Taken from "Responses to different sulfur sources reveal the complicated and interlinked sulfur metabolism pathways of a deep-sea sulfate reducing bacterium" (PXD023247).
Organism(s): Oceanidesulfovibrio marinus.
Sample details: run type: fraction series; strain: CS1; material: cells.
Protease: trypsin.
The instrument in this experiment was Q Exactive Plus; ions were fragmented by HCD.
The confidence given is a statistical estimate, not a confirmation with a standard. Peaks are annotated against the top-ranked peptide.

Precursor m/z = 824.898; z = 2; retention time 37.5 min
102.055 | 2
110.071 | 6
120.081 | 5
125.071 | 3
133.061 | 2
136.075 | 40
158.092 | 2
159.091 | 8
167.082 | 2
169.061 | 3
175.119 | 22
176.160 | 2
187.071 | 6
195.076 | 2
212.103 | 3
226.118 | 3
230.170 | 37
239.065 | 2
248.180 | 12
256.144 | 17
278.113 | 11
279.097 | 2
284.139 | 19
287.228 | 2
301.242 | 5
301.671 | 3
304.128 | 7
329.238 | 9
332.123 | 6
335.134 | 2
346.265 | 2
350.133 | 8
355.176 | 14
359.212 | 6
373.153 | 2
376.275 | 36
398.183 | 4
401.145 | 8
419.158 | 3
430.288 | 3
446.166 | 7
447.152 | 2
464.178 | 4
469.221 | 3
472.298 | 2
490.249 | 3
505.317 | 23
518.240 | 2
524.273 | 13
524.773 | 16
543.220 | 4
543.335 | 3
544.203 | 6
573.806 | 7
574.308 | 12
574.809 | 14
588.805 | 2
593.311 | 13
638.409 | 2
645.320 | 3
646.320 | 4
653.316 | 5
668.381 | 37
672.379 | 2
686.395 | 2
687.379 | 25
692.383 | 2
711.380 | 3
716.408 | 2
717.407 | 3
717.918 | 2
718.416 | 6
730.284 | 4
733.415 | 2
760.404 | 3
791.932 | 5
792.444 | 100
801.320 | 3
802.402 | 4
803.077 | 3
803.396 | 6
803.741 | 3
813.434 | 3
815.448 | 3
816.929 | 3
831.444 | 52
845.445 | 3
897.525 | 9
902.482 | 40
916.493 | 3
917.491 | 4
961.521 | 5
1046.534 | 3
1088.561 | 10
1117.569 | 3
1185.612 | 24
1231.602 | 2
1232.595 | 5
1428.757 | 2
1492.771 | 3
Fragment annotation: 102.055 [a1] | 136.075 [imm. Y] | 159.091 [imm. W] | 169.061 [b2-H2O] | 187.071 [b2] | 230.170 [tag ion] | 332.123 [b3-H2O] | 335.134 [internal-GYN] | 350.133 [b3] | 355.176 [internal-PWA] | 376.275 [y1] | 398.183 [internal-NPW] | 446.166 [b4-H2O] | 447.152 [b4-NH3] | 464.178 [b4] | 469.221 [internal-NPWA] | 505.317 [y2] | 518.240 [internal-PWAY] | 543.220 [b5-H2O] | 544.203 [b5-NH3] | 593.311 [y7 2+] | 668.381 [y3] | 730.284 [b6-NH3] | 801.320 [b7-NH3] | 813.434 [y4-H2O] | 831.444 [y4] | 902.482 [y5] | 1088.561 [y6] | 1185.612 [y7]
Suggested sequence: EGYNPWAYYEK(+229.16)
Posterior probability: 99%
Modifications: a TMT 6/10/11-plex tag on K11 | Elemental formula: C76[13C]4H106N15[15N]O22 | Calculated monoisotopic mass: 1647.7772 Da | Share of listed intensity explained: 46% | Source protein: Alpha-1,4 glucan phosphorylase (DQK91_00720, A0A6P1ZKK9) | Organism: Oceanidesulfovibrio marinus | Neutral mass: 1647.781 Da | Residues the ladder does not order: E1-G2